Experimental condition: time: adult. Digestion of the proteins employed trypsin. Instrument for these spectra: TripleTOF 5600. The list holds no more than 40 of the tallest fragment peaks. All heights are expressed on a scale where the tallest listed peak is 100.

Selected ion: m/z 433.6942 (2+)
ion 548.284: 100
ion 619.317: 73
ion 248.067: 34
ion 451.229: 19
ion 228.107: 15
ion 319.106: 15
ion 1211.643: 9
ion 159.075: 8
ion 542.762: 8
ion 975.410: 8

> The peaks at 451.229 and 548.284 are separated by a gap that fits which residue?
The separation is 97.055, consistent with proline (P) at residue mass 97.053.

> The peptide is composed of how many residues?
7 residues.

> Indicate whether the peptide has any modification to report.
Yes, it is modified: carbamidomethylation on C2.

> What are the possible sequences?
SC(+57.02)APEFR
Chance of being right: 0.98
Not ruled out: none found

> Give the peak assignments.
248.067 is b2; 319.106 is b3; 451.229 is y3; 548.284 is y4; 619.317 is y5